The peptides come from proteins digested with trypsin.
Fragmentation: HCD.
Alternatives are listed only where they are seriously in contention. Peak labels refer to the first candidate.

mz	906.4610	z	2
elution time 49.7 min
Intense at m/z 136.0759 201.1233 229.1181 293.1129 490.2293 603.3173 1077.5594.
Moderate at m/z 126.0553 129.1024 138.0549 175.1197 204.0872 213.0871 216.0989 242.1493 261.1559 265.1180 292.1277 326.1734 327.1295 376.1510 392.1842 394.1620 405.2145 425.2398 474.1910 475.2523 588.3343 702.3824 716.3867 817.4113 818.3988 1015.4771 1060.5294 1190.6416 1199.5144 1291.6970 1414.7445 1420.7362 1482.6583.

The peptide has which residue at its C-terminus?
Lysine, K.

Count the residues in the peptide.
Residue count: 15.

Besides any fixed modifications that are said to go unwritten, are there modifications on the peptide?
No, nothing to report.

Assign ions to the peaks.
y2 at 261.1559, y4 at 475.2523, y5 at 588.3343, y6 at 716.3867, y9 at 1077.5594, y10 at 1190.6416, y11 at 1291.6970, y12 at 1420.7362, b2 at 229.1181, b3 at 392.1842, y1-18 at 129.1024, y9-17 at 1060.5294, a2 at 201.1233, internal QI at 242.1493, internal TY at 265.1180, internal YQ at 292.1277, internal EY at 293.1129, internal YET-18 at 376.1510, internal YET at 394.1620, internal YQI at 405.2145, internal PTYQ at 490.2293, internal PTYQI at 603.3173, internal PTYQIV at 702.3824, Y immonium at 136.0759

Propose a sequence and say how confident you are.
VEYETLPTYQIVDNK
P(correct): 0.99

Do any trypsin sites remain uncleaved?
The peptide contains none.

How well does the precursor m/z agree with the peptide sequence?
Using the theoretical m/z of 906.4567, one obtains an error of +4.7 ppm.

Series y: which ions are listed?
y2, y4, y5, y6, y9, y10, y11 and y12.

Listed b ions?
b2 and b3.